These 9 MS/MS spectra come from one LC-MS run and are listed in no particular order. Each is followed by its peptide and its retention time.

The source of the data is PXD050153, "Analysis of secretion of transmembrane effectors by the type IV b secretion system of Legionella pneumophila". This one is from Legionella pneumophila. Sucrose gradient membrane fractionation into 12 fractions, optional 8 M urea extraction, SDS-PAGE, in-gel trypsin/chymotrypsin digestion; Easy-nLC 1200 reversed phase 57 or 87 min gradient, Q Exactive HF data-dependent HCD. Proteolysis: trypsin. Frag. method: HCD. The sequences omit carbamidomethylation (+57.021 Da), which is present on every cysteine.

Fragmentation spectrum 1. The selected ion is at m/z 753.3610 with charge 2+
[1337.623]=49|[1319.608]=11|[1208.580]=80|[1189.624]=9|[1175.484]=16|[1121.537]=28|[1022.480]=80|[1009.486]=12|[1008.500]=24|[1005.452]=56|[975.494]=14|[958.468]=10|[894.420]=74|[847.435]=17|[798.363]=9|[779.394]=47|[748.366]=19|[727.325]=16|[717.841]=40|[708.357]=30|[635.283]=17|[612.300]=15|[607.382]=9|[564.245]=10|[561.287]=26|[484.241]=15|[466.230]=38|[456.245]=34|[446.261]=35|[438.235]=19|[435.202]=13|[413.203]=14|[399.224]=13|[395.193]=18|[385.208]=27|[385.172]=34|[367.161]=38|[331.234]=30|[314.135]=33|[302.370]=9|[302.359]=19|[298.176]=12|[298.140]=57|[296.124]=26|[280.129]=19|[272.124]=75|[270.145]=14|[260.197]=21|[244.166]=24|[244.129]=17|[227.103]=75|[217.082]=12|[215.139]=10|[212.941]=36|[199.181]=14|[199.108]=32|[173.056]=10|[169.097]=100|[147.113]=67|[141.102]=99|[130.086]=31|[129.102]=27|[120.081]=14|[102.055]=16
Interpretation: APESVQDAFDDAIK (99%)
What each peak is:
y1: 147.113
y2: 260.197
y3: 331.234
y4: 446.261
y5: 561.287
y6: 708.357
y7: 779.394
y8: 894.420
y9: 1022.480
y11: 1208.580
y12: 1337.623
y13++: 717.841
b2: 169.097
b3: 298.140
b4: 385.172
b5: 484.241
b6: 612.300
b7: 727.325
b8: 798.363
b11: 1175.484
y1-H2O: 129.102
y1-NH3: 130.086
y9-NH3: 1005.452
y12-H2O: 1319.608
b3-H2O: 280.129
b4-H2O: 367.161
b5-H2O: 466.230
a2: 141.102
a3: 270.145
a5: 456.245
int PE-CO: 199.108
int ES: 217.082
int PE: 227.103
int PES-H2O: 296.124
int PES: 314.135
int PESV: 413.203
imm(E): 102.055
imm(F): 120.081
Probably mixed in: DGVILDNGDYVVVK [z=2] - b2 173.056, b3 272.124, b4 385.208, y5 607.382, y9 1008.500
Recorded at 34.4 min

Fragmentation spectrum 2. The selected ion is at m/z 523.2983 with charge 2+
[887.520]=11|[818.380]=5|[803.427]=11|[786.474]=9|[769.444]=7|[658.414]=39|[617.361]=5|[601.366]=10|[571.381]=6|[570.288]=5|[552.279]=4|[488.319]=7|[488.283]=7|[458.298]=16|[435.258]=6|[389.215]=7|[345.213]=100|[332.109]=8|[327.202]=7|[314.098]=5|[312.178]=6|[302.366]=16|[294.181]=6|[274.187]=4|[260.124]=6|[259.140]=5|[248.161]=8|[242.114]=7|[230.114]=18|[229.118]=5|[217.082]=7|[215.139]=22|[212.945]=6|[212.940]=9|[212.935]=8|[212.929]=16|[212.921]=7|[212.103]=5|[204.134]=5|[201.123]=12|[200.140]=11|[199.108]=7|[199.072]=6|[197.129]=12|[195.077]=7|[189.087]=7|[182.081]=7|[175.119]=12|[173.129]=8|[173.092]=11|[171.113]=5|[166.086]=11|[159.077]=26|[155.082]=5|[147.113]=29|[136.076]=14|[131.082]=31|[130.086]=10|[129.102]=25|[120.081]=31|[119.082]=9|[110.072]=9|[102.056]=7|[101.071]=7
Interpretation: SATQSIIPTK (99%)
What each peak is:
y1: 147.113
y2: 248.161
y3: 345.213
y4: 458.298
y5: 571.381
y6: 658.414
y7: 786.474
y8: 887.520
b2: 159.077
b3: 260.124
y1-H2O: 129.102
y1-NH3: 130.086
y3-H2O: 327.202
y7-NH3: 769.444
y8-H2O++: 435.258
b3-H2O: 242.114
b6-H2O: 570.288
a2: 131.082
int AT-H2O: 155.082
int PT-CO: 171.113
int AT: 173.092
int SI-CO: 173.129
int PT: 199.108
int SI: 201.123
int TQ-H2O: 212.103
int TQ: 230.114
imm(Q): 101.071
Recorded at 19.3 min

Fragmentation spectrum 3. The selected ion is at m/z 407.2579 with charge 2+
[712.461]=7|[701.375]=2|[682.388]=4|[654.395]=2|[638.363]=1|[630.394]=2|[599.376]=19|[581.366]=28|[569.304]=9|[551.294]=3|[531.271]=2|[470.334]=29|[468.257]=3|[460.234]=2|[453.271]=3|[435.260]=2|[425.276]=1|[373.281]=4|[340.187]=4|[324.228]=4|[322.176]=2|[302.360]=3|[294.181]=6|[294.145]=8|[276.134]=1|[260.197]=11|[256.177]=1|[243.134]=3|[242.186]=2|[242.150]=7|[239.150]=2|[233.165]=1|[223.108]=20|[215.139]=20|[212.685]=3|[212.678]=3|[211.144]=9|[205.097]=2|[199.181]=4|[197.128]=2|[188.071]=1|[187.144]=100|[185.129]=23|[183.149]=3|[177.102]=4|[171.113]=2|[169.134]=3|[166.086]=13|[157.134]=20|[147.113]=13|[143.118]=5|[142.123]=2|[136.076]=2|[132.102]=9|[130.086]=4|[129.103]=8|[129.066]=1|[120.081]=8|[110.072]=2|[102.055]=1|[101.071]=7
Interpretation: TLEPLIK (99%)
What each peak is:
y1: 147.113
y2: 260.197
y3: 373.281
y4: 470.334
y5: 599.376
y6: 712.461
b2: 215.139
y1-H2O: 129.103
y1-NH3: 130.086
y2-H2O: 242.186
y5-H2O: 581.366
b2-H2O: 197.128
a2: 187.144
int PL-CO: 183.149
int PL: 211.144
int LE: 243.134
int LEP-H2O: 322.176
int PLI: 324.228
int LEP: 340.187
int LEPL: 453.271
imm(E): 102.055
Recorded at 25.8 min

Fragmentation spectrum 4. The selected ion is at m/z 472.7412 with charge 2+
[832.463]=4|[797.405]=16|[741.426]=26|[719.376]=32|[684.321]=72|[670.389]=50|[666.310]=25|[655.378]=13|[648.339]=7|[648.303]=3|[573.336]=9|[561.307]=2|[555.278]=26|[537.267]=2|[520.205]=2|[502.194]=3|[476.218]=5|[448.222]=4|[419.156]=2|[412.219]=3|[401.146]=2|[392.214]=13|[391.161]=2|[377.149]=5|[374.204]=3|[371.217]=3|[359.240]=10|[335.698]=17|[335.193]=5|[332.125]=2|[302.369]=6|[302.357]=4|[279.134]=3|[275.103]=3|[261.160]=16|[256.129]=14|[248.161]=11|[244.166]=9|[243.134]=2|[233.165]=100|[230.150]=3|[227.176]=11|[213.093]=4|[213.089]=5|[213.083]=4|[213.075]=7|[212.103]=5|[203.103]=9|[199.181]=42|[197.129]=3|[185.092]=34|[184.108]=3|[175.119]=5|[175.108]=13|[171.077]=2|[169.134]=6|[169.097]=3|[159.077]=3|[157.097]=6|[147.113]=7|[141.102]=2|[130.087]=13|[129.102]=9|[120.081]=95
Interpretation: FIEYGSTK (99%)
What each peak is:
y1: 147.113
y2: 248.161
y3: 335.193
y4: 392.214
y5: 555.278
y6: 684.321
y7: 797.405
b2: 261.160
y1-H2O: 129.102
y1-NH3: 130.087
y2-H2O: 230.150
y4-H2O: 374.204
y5-H2O: 537.267
y6-H2O: 666.310
a2: 233.165
int IE: 243.134
imm(F): 120.081
Recorded at 17.3 min

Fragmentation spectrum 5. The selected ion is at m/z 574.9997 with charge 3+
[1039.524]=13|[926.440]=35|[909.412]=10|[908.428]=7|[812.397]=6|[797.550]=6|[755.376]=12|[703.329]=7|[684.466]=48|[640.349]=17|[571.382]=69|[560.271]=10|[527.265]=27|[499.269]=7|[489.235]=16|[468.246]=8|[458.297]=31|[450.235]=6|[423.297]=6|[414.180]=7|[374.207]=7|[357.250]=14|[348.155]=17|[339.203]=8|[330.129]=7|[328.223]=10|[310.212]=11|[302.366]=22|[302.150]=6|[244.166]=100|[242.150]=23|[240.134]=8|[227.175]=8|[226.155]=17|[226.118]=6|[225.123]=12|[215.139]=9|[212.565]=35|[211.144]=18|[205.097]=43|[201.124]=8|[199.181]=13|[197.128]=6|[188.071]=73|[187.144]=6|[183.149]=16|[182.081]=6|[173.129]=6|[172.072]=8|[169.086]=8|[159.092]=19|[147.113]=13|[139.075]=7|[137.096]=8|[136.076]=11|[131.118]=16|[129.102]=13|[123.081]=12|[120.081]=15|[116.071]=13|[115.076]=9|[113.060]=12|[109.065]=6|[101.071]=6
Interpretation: LPQGMIDGNLLITLPK (95%)
What each peak is:
y1: 147.113
y2: 244.166
y3: 357.250
y4: 458.297
y5: 571.382
y6: 684.466
y7: 797.550
b2: 211.144
b3: 339.203
b5: 527.265
b6: 640.349
b7: 755.376
b8: 812.397
b9: 926.440
b10: 1039.524
y1-H2O: 129.102
y2-H2O: 226.155
b9-H2O: 908.428
b9-NH3: 909.412
a2: 183.149
a5: 499.269
int GN: 172.072
int IT-CO: 187.144
int IT-H2O: 197.128
int LL-CO: 199.181
int IT: 215.139
int PQ: 226.118
int LL: 227.175
int LIT-H2O: 310.212
int LIT: 328.223
int PQGM: 414.180
imm(Q): 101.071
Recorded at 48.4 min

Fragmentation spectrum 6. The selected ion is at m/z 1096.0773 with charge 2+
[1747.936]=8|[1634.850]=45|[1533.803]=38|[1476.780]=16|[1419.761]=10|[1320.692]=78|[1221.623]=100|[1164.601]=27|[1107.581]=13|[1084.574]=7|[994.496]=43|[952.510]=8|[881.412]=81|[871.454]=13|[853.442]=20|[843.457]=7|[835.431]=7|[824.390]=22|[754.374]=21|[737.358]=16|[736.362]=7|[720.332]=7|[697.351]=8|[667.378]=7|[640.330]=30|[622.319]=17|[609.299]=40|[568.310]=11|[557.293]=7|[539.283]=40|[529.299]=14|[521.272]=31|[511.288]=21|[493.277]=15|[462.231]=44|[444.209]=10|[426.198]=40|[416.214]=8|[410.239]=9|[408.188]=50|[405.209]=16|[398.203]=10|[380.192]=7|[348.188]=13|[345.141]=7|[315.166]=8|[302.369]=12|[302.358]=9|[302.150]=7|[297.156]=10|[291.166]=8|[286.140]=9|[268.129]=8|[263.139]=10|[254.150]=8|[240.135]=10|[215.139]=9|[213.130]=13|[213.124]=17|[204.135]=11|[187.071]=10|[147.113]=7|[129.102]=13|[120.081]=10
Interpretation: EGVGTITGGVVGGLLGSQFGGGSGK (99%)
What each peak is:
y1: 147.113
y2: 204.135
y3: 291.166
y4: 348.188
y5: 405.209
y6: 462.231
y7: 609.299
y8: 737.358
y9: 824.390
y10: 881.412
y11: 994.496
y12: 1107.581
y13: 1164.601
y14: 1221.623
y15: 1320.692
y16: 1419.761
y17: 1476.780
y18: 1533.803
y19: 1634.850
y20: 1747.936
b2: 187.071
b3: 286.140
b5: 444.209
b6: 557.293
b10: 871.454
y1-H2O: 129.102
y8-NH3: 720.332
b3-H2O: 268.129
b5-H2O: 426.198
b6-H2O: 539.283
b7-H2O: 640.330
b8-H2O: 697.351
b9-H2O: 754.374
b10-H2O: 853.442
b11-H2O: 952.510
a5: 416.214
a6: 529.299
a10: 843.457
int TI: 215.139
int GVGT: 315.166
imm(F): 120.081
Recorded at 46.9 min

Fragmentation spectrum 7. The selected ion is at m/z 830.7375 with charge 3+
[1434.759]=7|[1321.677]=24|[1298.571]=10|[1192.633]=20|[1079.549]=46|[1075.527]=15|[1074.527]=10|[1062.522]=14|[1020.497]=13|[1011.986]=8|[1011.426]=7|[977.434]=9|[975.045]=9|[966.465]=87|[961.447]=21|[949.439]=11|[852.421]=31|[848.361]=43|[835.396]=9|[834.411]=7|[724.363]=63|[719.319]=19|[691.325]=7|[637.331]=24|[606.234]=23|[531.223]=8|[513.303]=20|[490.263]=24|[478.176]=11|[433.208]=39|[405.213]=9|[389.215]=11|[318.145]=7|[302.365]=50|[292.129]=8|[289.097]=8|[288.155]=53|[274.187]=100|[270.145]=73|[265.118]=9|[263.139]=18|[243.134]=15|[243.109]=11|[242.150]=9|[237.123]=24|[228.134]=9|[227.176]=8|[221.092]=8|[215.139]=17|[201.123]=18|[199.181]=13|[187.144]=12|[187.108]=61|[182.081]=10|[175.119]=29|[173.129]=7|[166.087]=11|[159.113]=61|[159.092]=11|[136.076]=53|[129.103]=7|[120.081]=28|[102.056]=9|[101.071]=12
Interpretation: SVTYPGYCQIEIINQSFTDVR (99%)
What each peak is:
y1: 175.119
y2: 274.187
y3: 389.215
y4: 490.263
y5: 637.331
y6: 724.363
y7: 852.421
y8: 966.465
y9: 1079.549
y10: 1192.633
y11: 1321.677
y12: 1434.759
y17++: 1020.497
b2: 187.108
b3: 288.155
b11: 1298.571
y4-NH3++: 237.123
y7-H2O: 834.411
y7-NH3: 835.396
y8-NH3: 949.439
y9-NH3: 1062.522
y17-NH3++: 1011.986
b3-H2O: 270.145
b4-H2O: 433.208
a2: 159.113
int VT-CO: 173.129
int II-CO: 199.181
int VT: 201.123
int IE-CO: 215.139
int GY: 221.092
int II: 227.176
int IN: 228.134
int QI: 242.150
int NQ: 243.109
int IE: 243.134
int TY: 265.118
int CQ: 289.097
int YPG: 318.145
int PGYC: 478.176
int CQIE: 531.223
int PGYCQ: 606.234
int PGYCQI: 719.319
imm(Q): 101.071
imm(E): 102.056
imm(F): 120.081
imm(Y): 136.076
Recorded at 47.8 min

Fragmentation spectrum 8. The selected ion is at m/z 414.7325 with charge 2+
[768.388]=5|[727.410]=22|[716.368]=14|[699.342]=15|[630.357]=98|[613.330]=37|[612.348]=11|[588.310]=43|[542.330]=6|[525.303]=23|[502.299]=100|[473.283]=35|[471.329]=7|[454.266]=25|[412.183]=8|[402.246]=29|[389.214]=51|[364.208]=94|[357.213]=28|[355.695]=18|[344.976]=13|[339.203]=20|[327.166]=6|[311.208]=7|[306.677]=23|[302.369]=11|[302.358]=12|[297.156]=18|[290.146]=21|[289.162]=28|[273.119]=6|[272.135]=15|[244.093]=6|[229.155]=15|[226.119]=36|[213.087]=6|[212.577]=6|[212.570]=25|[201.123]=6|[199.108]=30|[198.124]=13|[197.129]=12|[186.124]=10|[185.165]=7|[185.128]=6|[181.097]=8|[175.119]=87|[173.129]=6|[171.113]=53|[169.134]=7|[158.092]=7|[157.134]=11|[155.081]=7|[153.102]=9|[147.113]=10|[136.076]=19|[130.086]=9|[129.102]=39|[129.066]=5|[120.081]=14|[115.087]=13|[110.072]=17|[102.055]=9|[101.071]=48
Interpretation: TPQLVDR (99%)
What each peak is:
y1: 175.119
y2: 290.146
y3: 389.214
y4: 502.299
y5: 630.357
y6: 727.410
y6++: 364.208
b2: 199.108
b3: 327.166
y1-NH3: 158.092
y2-H2O: 272.135
y2-NH3: 273.119
y5-H2O: 612.348
y5-NH3: 613.330
y5-H2O++: 306.677
y6-NH3++: 355.695
b2-H2O: 181.097
a2: 171.113
int PQ-CO: 198.124
int PQ: 226.119
int PQL: 339.203
imm(Q): 101.071
Recorded at 14.3 min

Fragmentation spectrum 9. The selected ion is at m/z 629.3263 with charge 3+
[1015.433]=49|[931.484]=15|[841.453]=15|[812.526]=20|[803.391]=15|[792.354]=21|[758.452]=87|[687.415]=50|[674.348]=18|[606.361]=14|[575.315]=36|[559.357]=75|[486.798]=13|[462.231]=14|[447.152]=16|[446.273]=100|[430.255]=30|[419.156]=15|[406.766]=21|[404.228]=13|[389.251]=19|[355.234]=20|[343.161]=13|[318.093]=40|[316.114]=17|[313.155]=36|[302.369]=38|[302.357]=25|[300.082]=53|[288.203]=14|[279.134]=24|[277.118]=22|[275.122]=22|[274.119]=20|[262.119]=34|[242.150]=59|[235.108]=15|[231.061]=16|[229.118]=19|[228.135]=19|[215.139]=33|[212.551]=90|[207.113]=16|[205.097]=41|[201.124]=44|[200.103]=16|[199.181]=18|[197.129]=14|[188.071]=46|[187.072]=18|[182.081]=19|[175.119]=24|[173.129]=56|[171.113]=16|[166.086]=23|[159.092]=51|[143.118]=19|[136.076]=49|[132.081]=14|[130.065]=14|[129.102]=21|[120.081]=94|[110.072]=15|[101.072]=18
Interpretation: IQLNSDNDDIAQLGTLR (99%)
What each peak is:
y1: 175.119
y2: 288.203
y3: 389.251
y4: 446.273
y5: 559.357
y6: 687.415
y7: 758.452
b2: 242.150
b3: 355.234
b9: 1015.433
imm(Q): 101.072
Recorded at 36.2 min